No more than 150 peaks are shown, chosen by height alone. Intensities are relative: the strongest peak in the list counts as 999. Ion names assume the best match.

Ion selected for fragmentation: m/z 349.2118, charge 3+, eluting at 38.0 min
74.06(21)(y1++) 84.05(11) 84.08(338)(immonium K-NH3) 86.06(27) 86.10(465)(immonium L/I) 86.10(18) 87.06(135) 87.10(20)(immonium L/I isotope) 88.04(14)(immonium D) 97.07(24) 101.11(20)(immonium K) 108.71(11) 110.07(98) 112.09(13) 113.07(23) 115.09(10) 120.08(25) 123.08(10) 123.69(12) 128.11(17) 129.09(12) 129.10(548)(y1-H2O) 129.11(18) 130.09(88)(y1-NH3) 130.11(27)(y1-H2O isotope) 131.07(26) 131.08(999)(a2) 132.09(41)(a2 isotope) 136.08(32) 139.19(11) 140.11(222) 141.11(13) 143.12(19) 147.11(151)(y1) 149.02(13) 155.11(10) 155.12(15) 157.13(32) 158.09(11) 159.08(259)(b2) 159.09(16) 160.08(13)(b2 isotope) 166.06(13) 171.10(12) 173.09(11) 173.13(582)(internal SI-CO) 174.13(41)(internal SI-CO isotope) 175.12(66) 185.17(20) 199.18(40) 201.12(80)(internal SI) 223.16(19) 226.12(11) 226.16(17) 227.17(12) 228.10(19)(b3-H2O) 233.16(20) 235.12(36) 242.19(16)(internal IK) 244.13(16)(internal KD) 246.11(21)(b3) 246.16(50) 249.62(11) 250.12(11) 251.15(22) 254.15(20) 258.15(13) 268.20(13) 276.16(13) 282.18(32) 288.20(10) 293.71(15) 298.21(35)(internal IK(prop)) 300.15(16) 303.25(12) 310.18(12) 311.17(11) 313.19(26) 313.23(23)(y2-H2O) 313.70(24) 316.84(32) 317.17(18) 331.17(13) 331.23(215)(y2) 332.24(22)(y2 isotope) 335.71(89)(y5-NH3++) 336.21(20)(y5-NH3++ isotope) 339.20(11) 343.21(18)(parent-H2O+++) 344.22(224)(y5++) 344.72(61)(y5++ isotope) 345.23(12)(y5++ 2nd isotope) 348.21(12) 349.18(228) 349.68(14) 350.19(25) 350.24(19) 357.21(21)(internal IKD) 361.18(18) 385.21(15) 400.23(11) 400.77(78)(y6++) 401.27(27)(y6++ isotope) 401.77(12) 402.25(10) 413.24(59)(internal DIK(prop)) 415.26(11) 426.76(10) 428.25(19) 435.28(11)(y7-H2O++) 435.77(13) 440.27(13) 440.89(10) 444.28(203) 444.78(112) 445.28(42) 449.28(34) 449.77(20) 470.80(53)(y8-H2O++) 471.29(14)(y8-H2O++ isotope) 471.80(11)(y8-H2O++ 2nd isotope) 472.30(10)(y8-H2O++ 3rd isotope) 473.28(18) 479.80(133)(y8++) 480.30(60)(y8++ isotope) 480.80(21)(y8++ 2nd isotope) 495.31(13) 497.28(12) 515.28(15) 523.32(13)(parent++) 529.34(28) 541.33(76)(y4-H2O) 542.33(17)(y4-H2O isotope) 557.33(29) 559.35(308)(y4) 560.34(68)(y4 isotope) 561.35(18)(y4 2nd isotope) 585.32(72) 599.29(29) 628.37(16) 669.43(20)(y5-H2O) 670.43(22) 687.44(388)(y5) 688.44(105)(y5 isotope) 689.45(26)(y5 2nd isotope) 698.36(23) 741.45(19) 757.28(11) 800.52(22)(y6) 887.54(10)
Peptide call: SASIKDIK(prop)K (prob. 0.90)
Mods: propionylation on K8; Molecular formula: C46H84N12O15; Monoisotopic mass: 1044.6179 Da; Source protein: DnaJ homolog subfamily B member 11 (DNAJB11, Q9UBS4); Location: 35-43; Species: Homo sapiens; Stretches of unproven order: D6-I7

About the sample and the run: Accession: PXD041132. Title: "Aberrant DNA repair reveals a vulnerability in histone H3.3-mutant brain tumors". The sample was obtained from Homo sapiens. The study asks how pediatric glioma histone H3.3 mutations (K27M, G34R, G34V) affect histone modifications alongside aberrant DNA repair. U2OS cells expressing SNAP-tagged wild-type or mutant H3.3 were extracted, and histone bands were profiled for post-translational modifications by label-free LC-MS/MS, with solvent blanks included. Sample details: strain: U2OS; material: cells (histone gel bands from total extract). Digestion: trypsin. Instrument = Q Exactive HF; fragmentation = HCD.